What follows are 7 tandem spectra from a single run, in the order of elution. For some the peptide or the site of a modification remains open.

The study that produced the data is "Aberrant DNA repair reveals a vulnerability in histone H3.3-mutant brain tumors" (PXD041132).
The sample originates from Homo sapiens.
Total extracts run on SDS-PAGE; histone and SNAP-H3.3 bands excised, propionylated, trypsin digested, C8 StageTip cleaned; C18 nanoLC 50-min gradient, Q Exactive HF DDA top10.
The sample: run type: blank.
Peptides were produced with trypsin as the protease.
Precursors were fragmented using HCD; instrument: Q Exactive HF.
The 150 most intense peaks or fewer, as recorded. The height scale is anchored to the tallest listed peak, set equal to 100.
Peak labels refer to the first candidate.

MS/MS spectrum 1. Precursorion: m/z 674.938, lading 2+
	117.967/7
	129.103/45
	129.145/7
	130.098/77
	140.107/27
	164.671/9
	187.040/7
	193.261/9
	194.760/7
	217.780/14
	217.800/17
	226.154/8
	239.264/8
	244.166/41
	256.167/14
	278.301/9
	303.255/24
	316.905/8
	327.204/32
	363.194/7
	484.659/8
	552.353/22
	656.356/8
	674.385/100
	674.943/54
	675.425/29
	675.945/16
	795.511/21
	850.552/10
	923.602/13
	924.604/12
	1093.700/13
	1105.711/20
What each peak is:
mz,ion
129.10,y1-H2O
226.15,y2-H2O
244.17,y2
256.17,b2
327.20,b3
552.35,int(PKAAK[Propionyl])
674.94,precursor²⁺
795.51,y7
850.55,b8
923.60,y8
924.60,y8+i
1105.71,b10
First choice: AK[Propionyl]AVKPKAAK[Propionyl]PK (fair, 75%) or AK[Propionyl]AVKPK[Propionyl]AAKPK (speculative, 15%)
Too few site-determining ions to place the modification firmly.
Measured neutral mass: 1347.861 Da

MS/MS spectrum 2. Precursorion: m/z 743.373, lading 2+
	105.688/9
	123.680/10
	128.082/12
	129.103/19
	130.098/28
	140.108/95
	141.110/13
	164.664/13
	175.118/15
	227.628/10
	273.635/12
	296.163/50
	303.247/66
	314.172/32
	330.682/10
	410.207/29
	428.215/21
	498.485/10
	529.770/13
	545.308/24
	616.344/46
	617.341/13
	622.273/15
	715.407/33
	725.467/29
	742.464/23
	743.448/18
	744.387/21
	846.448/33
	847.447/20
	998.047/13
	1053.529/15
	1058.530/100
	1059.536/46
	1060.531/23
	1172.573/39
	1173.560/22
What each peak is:
mz,ion
175.12,y1
296.16,b2-H2O
314.17,b2
410.21,b3-H2O
428.22,b3
529.77,y9²⁺
545.31,y4
616.34,y5
622.27,b5-H2O
715.41,y6
846.45,y7
847.45,y7+i
1058.53,y9
1059.54,y9+i
1060.53,y9+2i
1172.57,y10
First choice: EK[Propionyl]NPDMVAGEK[Propionyl]R (good, 90%)
PTMs: propionylation on K2 and propionylation on K11 | Calculated monoisotopic mass: 1484.7293 Da | Matched intensity: 54% | Cleavages seen: 7 of 11 | Measured neutral mass: 1484.731 Da

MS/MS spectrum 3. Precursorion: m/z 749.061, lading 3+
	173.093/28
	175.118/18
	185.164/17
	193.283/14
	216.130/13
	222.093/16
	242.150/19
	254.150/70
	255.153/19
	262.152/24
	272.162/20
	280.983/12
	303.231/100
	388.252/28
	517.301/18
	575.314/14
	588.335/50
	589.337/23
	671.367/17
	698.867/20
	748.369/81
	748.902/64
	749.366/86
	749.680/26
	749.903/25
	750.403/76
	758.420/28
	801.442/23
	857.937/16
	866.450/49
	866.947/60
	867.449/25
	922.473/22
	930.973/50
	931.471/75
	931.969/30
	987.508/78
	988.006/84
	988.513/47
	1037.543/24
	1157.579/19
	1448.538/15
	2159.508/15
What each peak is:
mz,ion
173.09,b2
242.15,int(GK[Propionyl])
254.15,b3-H2O
255.15,b3-H2O+i
272.16,b3
388.25,y3
517.30,y4
588.34,y5
589.34,y5+i
758.42,y14²⁺
801.44,y7
857.94,y16-NH3²⁺
866.45,y16²⁺
866.95,y16²⁺+i
867.45,y16²⁺+2i
922.47,y17-NH3²⁺
930.97,y17²⁺
931.47,y17²⁺+i
931.97,y17²⁺+2i
987.51,y18²⁺
988.01,y18²⁺+i
988.51,y18²⁺+2i
First choice: ATVLESEGTRESAINVAEGK[Propionyl]K (tentative, 40%)
Measured neutral mass: 2244.161 Da

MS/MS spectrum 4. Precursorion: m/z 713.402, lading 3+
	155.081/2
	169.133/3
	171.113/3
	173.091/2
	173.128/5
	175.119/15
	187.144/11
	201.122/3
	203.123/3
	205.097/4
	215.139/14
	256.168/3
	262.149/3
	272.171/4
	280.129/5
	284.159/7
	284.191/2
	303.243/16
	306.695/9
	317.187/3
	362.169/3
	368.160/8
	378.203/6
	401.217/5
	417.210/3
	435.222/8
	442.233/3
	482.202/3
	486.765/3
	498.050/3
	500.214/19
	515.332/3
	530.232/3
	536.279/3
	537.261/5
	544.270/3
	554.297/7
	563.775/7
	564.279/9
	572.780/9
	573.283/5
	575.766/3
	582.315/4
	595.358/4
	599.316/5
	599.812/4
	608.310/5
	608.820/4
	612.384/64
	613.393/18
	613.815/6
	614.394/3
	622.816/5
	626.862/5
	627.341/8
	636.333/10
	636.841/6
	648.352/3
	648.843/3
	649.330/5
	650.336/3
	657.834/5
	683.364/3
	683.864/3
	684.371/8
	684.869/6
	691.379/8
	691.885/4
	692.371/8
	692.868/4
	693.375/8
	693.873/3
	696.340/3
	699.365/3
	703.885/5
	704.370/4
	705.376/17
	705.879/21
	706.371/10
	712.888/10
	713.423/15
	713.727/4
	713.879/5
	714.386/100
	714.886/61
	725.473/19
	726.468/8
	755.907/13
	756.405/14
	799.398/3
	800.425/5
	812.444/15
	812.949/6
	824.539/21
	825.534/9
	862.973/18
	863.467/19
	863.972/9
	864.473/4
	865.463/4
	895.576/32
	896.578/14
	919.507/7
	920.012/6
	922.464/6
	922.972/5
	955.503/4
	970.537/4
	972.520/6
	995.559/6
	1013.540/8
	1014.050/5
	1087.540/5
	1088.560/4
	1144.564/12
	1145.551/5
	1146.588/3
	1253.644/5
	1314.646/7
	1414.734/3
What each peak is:
mz,ion
175.12,y1
272.17,b4²⁺
306.70,y5²⁺
442.23,b7-H2O²⁺
486.77,b8²⁺
515.33,y4
544.27,b9²⁺
563.78,b10-H2O²⁺
564.28,b10-NH3²⁺
572.78,b10²⁺
573.28,b10²⁺+i
595.36,y5-NH3
612.38,y5
613.39,y5+i
613.82,b11-NH3²⁺
614.39,y5+2i
648.84,b12-H2O²⁺
649.33,b12-NH3²⁺
657.83,b12²⁺
725.47,y6
800.43,b6
812.44,b15²⁺
812.95,b15²⁺+i
824.54,y7
895.58,y8
896.58,y8+i
955.50,b8-NH3
972.52,b8
1087.54,b9
1144.56,b10
1314.65,b12
First choice: TTRK[Propionyl]EQTADGVAVIPVLQR (good, 85%)
PTMs: propionylation on K4 | Calculated monoisotopic mass: 2137.1855 Da | Matched intensity: 31% | Cleavages seen: 11 of 18 | Measured neutral mass: 2137.184 Da

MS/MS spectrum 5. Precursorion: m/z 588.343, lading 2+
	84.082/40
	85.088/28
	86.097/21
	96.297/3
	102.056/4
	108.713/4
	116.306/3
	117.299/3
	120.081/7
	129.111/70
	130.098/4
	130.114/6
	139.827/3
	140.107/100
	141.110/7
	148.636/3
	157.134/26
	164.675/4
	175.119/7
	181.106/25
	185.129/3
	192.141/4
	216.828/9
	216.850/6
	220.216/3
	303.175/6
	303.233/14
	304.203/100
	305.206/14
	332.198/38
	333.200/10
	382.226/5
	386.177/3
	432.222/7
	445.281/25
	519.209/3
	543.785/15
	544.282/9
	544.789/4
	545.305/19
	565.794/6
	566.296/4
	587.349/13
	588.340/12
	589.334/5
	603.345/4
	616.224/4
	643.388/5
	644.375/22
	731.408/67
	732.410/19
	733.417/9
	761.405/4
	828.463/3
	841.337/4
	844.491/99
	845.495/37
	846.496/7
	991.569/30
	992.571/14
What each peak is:
mz,ion
84.08,Imm-K-NH3
86.10,Imm-L/I
120.08,Imm-F
157.13,a1
185.13,y1-H2O
445.28,b3
588.34,precursor²⁺
643.39,b5-NH3
644.38,y5
731.41,y6
732.41,y6+i
733.42,y6+2i
991.57,y8
992.57,y8+i
First choice: K[Propionyl]IFSKQQGK[Propionyl] (tentative, 40%) or K[Propionyl]IFSK[Propionyl]QQGK (speculative, 35%) or [Propionyl]-KIFSK[Propionyl]QQGK (speculative, 5%)
Too few site-determining ions to place the modification firmly.
Measured neutral mass: 1174.671 Da

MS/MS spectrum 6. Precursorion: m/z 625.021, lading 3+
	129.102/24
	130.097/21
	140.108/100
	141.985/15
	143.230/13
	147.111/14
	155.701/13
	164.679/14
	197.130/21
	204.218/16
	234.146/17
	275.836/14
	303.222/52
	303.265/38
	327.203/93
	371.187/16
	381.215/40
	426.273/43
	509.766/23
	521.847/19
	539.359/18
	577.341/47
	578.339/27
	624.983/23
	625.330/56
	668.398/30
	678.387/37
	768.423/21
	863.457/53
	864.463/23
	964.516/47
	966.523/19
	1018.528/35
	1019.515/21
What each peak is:
mz,ion
129.10,y1-H2O
147.11,y1
197.13,int(PV)
234.15,y2
327.20,b3
381.22,y3
426.27,b4
539.36,b5
577.34,y5
578.34,y5+i
668.40,b6
678.39,y6
863.46,y8
864.46,y8+i
964.52,y9
First choice: AAK[Propionyl]VLEQLTGQTPVFSK (good, 90%)
PTMs: propionylation on K3 | Calculated monoisotopic mass: 1872.0357 Da | Matched intensity: 50% | Cleavages seen: 11 of 16 | Measured neutral mass: 1872.041 Da

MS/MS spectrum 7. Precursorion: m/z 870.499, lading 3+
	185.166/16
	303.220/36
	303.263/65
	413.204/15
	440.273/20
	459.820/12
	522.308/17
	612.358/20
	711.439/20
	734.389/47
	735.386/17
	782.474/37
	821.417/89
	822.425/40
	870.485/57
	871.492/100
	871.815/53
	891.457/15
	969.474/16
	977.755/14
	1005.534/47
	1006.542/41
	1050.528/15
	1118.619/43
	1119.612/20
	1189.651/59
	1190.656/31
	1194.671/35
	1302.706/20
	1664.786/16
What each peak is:
mz,ion
413.20,int(PISD)
440.27,b9²⁺
522.31,y4
711.44,b7
734.39,y6
735.39,y6+i
782.47,b8
821.42,y7
822.43,y7+i
1005.53,y8
1006.54,y8+i
1118.62,y9
1189.65,y10
1190.66,y10+i
1194.67,b12
First choice: VAAKLEVAPISDIIAIK[Propionyl]SPDTFVR (tentative, 40%)
Measured neutral mass: 2608.475 Da